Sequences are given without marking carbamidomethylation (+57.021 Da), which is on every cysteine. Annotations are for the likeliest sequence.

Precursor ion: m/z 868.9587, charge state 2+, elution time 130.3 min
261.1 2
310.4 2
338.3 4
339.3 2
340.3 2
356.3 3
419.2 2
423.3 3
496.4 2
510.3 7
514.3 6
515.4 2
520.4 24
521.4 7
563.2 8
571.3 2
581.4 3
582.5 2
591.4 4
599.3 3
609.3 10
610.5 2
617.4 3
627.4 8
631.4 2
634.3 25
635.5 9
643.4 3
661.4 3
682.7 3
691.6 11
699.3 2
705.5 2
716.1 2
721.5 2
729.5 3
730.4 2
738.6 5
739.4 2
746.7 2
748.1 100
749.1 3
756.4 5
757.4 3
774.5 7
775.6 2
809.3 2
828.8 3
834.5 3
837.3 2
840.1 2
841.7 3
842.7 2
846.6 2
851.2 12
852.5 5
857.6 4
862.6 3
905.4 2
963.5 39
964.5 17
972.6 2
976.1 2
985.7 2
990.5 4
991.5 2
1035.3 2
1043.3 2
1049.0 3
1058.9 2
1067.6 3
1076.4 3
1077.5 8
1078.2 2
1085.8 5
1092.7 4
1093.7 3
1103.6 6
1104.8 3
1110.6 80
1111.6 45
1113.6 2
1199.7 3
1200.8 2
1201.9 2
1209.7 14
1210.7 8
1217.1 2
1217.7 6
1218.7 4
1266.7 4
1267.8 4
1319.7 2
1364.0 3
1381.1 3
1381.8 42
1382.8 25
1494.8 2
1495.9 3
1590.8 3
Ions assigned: 748.1 [y13^2]; 1110.6 [y9]; 1111.6 [y9 13C]; 1381.8 [y12]; 963.5 [y8]; 1382.8 [y12 13C]; 634.3 [y5]; 520.4 [y4]; 964.5 [y8 13C]; 1209.7 [y10]; 691.6 [y12^2]; 609.3 [b6-18]; 635.5 [y5 13C]; 627.4 [b6]; 1210.7 [y10 13C]; 521.4 [y4 13C]; 510.3 [b5-18]; 774.5 [b7]; 1103.6 [b10]; 1217.7 [b11]; 756.4 [b7-18]; 338.3 [b3-18]; 1092.7 [y9-18]; 990.5 [b9]; 1218.7 [b11 13C]; 1266.7 [y11]; 862.6 [y7]; 599.3 [a6]; 1199.7 [b11-18]; 1104.8 [b10 13C]; 356.3 [b3]; 617.4 [y5-17]; 729.5 [y6-18]; 423.3 [y3]; 1590.8 [b14]; 1093.7 [y9-18 13C]; 972.6 [b9-18]; 1494.8 [y13]; 775.6 [b7 13C]; 991.5 [b9 13C]
Candidate: ELIN[+0.9840]GVFTDINPYIK
Conf.: 95%
Elemental formula: C81H125N17O25
Monoisotopic mass: 1735.9033 Da
Precursor error: -0.2 ppm
Matched intensity: 76%
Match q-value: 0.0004
Source protein: ATP synthase subunit delta (atpH, A6QIV0)
Location: 59-73
Observed mass: 1735.903 Da
Order taken from the database: E1-L2, Y13-I14

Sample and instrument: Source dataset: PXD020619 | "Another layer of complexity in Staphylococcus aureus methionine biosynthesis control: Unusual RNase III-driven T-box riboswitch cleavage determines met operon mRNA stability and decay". Sample species: Staphylococcus aureus subsp. aureus str. Newman. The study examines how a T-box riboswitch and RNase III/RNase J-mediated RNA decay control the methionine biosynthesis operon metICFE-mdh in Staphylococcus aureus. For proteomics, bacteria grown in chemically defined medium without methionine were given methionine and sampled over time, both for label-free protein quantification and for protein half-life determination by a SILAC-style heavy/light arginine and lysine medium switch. The sample: strain: Newman; material: cells; medium: chemically defined medium without methionine; treatment: methionine addition after methionine deprivation; dose: 10 mM methionine; time: 60 min after methionine addition; method: Orbitrap Elite, label-free. Protein digestion was performed with trypsin. The data were collected using CID fragmentation. Fragment masses are of low resolution, good to about 0.5 m/z.